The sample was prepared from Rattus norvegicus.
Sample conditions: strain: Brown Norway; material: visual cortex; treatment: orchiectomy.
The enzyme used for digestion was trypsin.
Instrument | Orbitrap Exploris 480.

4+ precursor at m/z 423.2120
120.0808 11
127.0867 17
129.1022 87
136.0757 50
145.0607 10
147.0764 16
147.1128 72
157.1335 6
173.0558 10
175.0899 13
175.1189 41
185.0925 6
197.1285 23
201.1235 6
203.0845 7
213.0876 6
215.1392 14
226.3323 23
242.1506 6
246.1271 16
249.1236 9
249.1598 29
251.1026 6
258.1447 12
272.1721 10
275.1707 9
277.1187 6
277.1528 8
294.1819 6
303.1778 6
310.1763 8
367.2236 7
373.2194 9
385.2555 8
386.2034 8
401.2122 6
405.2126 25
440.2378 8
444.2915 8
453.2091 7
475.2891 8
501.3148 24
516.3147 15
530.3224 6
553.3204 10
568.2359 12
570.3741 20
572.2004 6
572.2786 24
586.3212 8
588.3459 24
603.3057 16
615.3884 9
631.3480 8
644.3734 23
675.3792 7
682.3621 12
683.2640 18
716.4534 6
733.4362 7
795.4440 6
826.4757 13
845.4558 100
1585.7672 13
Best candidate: SQERPC(cam)HLELHQR [very likely]
PTMs: carbamidomethylation on C6; Formula: C69H112N26O22S; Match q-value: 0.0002; Measured neutral mass: 1688.819 Da
Fragment ions:
  175.12 y1
  1585.77 y12-17
  682.36 y5
  553.32 y4
  440.24 y3
  795.44 y6
  303.18 y2